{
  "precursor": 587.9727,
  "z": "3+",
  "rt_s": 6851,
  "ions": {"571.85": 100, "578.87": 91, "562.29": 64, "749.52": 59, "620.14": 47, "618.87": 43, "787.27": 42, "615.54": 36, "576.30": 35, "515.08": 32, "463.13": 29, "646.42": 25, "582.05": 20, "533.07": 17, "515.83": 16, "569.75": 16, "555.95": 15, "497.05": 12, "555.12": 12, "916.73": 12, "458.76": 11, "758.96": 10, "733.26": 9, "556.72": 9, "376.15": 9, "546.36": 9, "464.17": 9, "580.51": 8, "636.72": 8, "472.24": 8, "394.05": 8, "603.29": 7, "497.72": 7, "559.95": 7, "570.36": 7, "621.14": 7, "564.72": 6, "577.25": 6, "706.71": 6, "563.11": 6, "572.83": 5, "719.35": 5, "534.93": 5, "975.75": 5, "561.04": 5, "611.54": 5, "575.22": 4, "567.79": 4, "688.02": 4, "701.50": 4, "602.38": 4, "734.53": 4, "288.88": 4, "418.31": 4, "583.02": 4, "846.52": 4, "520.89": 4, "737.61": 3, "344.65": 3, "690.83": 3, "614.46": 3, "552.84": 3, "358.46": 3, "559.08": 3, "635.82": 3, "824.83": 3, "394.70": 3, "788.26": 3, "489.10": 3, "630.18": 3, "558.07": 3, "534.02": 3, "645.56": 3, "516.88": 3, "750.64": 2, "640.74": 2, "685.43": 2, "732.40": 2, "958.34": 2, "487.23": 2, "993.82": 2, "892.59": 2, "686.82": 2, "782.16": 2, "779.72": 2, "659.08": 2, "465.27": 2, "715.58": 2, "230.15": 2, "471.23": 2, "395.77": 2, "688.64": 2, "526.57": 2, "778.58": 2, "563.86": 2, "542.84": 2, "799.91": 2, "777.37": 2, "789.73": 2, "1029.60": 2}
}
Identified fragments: 533.07 y4+, 620.14 y5+ +S, 733.26 y6+ +L, 787.27 b5+, 458.76 b6++ +E, 1029.60 b7+ +I, 515.08 b7++, 571.85 b8++ +L, 615.54 b9++ +S, 582.05 precursor-H2O+++, 534.02 y4+ isotope, 621.14 y5+ isotope, 788.26 b5+ isotope
Best candidate: [TMT6plex]-AQQMVEILSDENR
Certainty: 99%
Competing matches: -
Elemental formula: C70[13C]4H125N20[15N]O26S
Calculated monoisotopic mass: 1760.8930 Da
Mass error: +1.9 ppm
Intensity explained: 31%
Bond coverage: 5 of 12
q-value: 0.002
Order taken from the database: A1-V5, D10-R13

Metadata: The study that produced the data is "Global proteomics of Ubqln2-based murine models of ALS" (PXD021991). Species listed for the study: Homo sapiens and Mus musculus. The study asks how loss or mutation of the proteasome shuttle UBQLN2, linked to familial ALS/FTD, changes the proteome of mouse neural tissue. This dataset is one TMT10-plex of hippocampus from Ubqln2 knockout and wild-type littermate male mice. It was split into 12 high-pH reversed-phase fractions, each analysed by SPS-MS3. Digestion was done with trypsin. Tandem mass spectra were obtained by CID. MS2 resolution: low (0.5 m/z tolerance).